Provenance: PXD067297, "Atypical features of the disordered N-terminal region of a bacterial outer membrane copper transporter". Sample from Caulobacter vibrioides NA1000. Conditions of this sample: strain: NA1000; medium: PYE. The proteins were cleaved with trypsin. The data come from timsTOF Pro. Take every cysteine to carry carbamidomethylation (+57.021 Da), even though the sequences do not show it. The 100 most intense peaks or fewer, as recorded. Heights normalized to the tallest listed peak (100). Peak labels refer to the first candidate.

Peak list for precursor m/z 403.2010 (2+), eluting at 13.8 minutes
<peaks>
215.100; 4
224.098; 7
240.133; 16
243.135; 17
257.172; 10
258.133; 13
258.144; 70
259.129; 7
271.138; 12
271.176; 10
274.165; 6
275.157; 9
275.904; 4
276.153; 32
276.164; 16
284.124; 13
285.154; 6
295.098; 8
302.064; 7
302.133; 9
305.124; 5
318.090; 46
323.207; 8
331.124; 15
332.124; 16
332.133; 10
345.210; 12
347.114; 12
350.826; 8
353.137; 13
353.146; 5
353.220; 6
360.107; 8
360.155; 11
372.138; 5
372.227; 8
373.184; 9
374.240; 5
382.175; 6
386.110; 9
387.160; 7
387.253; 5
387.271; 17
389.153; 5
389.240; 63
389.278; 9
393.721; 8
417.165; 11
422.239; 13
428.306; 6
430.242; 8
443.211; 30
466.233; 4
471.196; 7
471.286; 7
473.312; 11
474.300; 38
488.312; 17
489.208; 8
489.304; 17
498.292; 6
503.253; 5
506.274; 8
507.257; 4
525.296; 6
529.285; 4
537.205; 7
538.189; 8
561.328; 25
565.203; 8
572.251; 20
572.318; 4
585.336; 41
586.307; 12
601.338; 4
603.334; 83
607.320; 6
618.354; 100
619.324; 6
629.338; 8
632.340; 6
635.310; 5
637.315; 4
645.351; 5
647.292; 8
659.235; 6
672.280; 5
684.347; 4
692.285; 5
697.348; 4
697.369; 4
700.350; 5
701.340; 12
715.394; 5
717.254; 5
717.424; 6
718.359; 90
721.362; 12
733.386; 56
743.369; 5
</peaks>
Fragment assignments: 276.153 = y2; 389.240 = y3; 488.312 = y4; 603.334 = y5; 718.359 = y6; 318.090 = b3; 417.165 = b4; 258.144 = y2-H2O; 259.129 = y2-NH3; 471.286 = y4-NH3; 586.307 = y5-NH3; 700.350 = y6-H2O; 701.340 = y6-NH3; 443.211 = int(DDVL)
Matches:
#1 SDDVLEK (prob. 99%)
PTMs: none
Elemental formula: C33H56N8O15
Mass error: +1.2 ppm
Cleavages seen: 5 of 6
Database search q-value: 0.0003
Protein: Integral membrane protein (CCNA_00352, A0A0H3C4C4)
Precursor neutral mass: 804.387 Da
Residues the ladder does not order: E6-K7